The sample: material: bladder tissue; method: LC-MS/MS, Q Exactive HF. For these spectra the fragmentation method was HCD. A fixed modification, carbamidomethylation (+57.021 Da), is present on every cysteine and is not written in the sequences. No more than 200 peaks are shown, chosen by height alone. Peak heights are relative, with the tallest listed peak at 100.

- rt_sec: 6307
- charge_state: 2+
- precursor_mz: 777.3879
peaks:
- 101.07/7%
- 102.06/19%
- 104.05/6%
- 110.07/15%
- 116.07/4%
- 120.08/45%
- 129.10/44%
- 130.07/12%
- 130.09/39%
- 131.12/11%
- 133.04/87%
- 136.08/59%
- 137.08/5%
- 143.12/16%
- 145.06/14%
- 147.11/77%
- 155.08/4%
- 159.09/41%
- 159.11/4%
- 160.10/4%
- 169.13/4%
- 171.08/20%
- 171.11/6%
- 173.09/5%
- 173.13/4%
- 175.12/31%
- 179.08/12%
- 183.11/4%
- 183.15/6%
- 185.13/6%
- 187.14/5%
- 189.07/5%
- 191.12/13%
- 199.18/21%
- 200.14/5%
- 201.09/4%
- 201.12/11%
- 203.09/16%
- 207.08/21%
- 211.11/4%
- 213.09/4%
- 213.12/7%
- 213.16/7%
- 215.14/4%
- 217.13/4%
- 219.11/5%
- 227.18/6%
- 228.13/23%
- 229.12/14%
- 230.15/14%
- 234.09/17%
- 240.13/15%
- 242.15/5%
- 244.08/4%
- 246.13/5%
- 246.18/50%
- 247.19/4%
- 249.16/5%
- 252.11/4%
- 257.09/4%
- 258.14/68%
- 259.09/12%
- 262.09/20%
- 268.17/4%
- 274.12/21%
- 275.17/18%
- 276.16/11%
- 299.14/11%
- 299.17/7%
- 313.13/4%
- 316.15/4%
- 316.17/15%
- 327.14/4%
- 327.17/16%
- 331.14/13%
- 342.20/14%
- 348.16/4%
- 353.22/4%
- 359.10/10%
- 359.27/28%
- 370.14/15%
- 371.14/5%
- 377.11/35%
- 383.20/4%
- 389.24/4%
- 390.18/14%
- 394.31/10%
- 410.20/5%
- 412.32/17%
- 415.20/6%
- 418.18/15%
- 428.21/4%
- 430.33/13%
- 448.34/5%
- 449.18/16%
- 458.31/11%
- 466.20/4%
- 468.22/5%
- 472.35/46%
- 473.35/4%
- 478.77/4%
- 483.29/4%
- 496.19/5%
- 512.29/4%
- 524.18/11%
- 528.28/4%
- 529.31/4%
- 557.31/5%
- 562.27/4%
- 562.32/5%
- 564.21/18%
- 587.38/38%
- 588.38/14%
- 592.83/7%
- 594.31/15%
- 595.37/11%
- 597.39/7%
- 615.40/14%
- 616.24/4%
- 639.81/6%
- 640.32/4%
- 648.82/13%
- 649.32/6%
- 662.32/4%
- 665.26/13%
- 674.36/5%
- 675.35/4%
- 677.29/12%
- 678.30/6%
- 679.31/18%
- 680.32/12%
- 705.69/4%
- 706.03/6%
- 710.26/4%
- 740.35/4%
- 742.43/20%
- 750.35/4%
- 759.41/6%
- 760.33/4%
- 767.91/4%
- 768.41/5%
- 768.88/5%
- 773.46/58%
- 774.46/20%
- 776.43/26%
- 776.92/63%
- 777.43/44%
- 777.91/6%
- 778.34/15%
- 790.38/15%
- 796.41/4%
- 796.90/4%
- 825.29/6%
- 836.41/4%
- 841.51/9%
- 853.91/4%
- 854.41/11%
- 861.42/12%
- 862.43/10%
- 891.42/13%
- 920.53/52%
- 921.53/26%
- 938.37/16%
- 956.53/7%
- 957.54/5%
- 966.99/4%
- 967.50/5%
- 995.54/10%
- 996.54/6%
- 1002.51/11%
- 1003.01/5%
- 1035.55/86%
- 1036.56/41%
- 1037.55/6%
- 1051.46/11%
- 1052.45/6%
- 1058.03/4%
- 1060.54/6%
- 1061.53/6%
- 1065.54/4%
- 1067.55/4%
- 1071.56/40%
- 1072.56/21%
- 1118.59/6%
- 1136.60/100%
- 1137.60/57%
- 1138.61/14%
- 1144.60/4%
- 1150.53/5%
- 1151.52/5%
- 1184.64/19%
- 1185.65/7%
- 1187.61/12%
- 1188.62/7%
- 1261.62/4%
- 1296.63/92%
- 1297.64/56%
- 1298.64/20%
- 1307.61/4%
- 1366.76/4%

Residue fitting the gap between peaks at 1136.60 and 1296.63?
Gap of 160.03 observed, consistent with residue mass 160.03 for cysteine (C) with carbamidomethylation.

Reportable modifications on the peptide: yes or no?
No.

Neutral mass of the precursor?
Using (m/z − 1.00728) × 2, the mass is 1552.761 Da.

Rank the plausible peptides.
1. SGICTDFWDLLVK: very high

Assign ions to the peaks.
* 147.11 = y1
* 246.18 = y2
* 359.27 = y3
* 472.35 = y4
* 587.38 = y5
* 773.46 = y6
* 920.53 = y7
* 1035.55 = y8
* 1136.60 = y9
* 1296.63 = y10
* 648.82 = y10^2
* 145.06 = b2
* 258.14 = b3
* 418.18 = b4
* 129.10 = y1-18
* 130.09 = y1-17
* 1118.59 = y9-18
* 639.81 = y10-18^2
* 240.13 = b3-18
* 616.24 = b6-18
* 230.15 = a3
* 390.18 = a4
* 768.88 = parent-17^2
* 143.12 = GI-28 internal
* 171.11 = GI internal
* 199.18 = LL-28 internal
* 201.12 = DL-28 internal
* 213.16 = LV internal
* 227.18 = LL internal
* 229.12 = DL internal
* 234.09 = CT-28 internal
* 244.08 = CT-18 internal
* 246.13 = IC-28 internal
* 262.09 = CT internal
* 274.12 = IC internal
* 331.14 = GIC internal
* 342.20 = DLL internal
* 359.10 = CTD-18 internal
* 377.11 = CTD internal
* 415.20 = WDL internal
* 449.18 = DFW internal
* 524.18 = CTDF internal
* 528.28 = WDLL internal
* 562.27 = FWDL internal
* 564.21 = DFWD internal
* 120.08 = imm(F)
* 133.04 = imm(C(cam))
* 159.09 = imm(W)
* 160.10 = imm(W) isotope
* 247.19 = y2 isotope
* 473.35 = y4 isotope
* 588.38 = y5 isotope
* 640.32 = y10-18^2 isotope
* 649.32 = y10^2 isotope
* 774.46 = y6 isotope
* 921.53 = y7 isotope
* 1036.56 = y8 isotope
* 1037.55 = y8 2nd isotope
* 1137.60 = y9 isotope
* 1138.61 = y9 2nd isotope
* 1297.64 = y10 isotope
* 1298.64 = y10 2nd isotope

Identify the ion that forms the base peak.
The annotation at m/z 1136.60 is y9, which stands for the last 9 residues (TDFWDLLVK), charge 1+.

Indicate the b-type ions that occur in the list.
b2, b3 and b4.

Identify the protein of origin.
E3 ubiquitin-protein ligase HUWE1 (HUWE1, Q7Z6Z7), residues 3382 to 3394.